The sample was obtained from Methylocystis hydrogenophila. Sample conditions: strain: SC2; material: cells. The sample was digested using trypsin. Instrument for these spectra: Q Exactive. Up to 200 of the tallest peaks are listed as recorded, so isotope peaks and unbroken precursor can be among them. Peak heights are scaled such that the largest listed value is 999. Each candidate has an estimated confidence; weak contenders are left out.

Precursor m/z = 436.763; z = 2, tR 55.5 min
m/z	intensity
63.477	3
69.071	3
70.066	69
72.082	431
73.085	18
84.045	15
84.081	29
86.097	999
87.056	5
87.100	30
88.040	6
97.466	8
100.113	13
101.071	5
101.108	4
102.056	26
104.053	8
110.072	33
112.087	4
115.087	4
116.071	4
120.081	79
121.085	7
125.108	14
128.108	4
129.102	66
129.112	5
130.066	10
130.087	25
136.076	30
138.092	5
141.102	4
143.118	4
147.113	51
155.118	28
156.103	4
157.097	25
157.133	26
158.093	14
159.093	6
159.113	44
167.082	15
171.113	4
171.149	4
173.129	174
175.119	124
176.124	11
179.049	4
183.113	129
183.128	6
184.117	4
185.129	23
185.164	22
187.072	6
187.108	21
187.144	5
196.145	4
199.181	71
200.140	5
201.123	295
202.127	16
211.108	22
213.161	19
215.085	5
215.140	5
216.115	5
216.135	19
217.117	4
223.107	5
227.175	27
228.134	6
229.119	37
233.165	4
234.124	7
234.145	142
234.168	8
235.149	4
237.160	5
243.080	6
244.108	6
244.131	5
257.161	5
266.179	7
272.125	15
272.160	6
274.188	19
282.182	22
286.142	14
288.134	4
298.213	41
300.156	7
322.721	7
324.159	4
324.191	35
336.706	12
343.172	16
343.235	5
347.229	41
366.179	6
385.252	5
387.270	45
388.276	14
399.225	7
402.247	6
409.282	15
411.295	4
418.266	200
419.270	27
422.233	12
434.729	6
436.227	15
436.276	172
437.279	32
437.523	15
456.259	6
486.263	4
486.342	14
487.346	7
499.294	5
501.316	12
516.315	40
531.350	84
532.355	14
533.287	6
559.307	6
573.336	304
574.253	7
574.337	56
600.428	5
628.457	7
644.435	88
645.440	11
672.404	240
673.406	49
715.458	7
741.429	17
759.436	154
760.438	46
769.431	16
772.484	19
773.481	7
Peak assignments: 175.12 (y1) | 274.19 (y2) | 387.27 (y3) | 516.32 (y4) | 573.34 (y5) | 672.40 (y6) | 336.71 (y6^2) | 759.44 (y7) | 201.12 (b2) | 158.09 (y1-17) | 257.16 (y2-17) | 741.43 (y7-18) | 183.11 (b2-18) | 282.18 (b3-18) | 173.13 (a2) | 129.10 (internal VG-28) | 157.10 (internal VG) | 159.11 (internal SV-28) | 185.16 (internal IV-28) | 187.07 (internal GE) | 187.11 (internal SV) | 213.16 (internal IV) | 244.13 (internal SVG) | 286.14 (internal VGE) | 300.16 (internal GEI) | 399.23 (internal VGEI) | 72.08 (V immonium) | 84.05 (E-18 immonium) | 86.10 (L/I immonium) | 102.06 (E immonium) | 112.09 (R-17 immonium) | 73.09 (V immonium 13C) | 87.10 (L/I immonium 13C) | 176.12 (y1 13C) | 184.12 (b2-18 13C) | 202.13 (b2 13C) | 388.28 (y3 13C) | 574.34 (y5 13C) | 673.41 (y6 13C) | 760.44 (y7 13C)
Peptide: LSVGEIVR
P(correct): 99%
Modifications: none
Elemental formula: C38H69N11O12
Calculated mass: 871.5127 Da
Intensity explained: 64%
Measured neutral mass: 871.511 Da
Order not shown by the fragments: none
Likely interfering peptide: EVLIAISK (2+), giving 147.11 (y1) | 229.12 (b2) | 234.15 (y2) | 347.23 (y3) | 418.27 (y4) | 531.35 (y5) | 644.44 (y6)